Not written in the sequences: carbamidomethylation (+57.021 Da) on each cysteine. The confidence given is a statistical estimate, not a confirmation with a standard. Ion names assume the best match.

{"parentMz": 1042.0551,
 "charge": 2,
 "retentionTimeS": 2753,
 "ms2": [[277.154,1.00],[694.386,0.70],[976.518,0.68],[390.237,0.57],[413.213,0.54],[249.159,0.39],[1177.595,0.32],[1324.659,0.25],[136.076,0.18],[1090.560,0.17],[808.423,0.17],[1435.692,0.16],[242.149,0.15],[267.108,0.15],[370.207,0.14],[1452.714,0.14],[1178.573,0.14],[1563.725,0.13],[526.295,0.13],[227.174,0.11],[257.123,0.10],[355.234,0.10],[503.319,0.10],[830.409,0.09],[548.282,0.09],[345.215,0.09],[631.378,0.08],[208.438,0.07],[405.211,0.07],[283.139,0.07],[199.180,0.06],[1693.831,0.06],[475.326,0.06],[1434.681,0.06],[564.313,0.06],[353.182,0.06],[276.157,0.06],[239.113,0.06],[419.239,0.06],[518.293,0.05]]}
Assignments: 276.16: y2 | 413.21: y3 | 526.30: y4 | 694.39: y6 | 808.42: y7 | 976.52: y9 | 1090.56: y10 | 1177.60: y11 | 1324.66: y12 | 1452.71: y13 | 277.15: b2 | 390.24: b3 | 503.32: b4 | 631.38: b5 | 1435.69: y13-17 | 249.16: a2 | 475.33: a4 | 199.18: LI-28 internal | 227.17: LI internal | 239.11: HE-28 internal | 242.15: LQ internal | 257.12: QQ internal | 267.11: HE internal | 283.14: NPA internal | 355.23: ILQ internal | 370.21: LQQ internal | 419.24: PAIH internal | 548.28: PAIHE internal | 564.31: PANPAI internal | 136.08: Y immonium
Suggested sequence: YLILQQFSNPANPAIHEK
Match probability: 99%
PTMs: none
Formula: C96H147N25O27
Monoisotopic mass: 2082.0898 Da
Mass error: +2.8 ppm
Explained intensity: 89%
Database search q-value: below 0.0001
Neutral mass: 2082.096 Da
Residues the ladder does not order: Y1-L2, P10-A11, P13-A14, E17-K18

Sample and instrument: The sample was digested using trypsin. MS/MS on Q Exactive, fragmentation by HCD.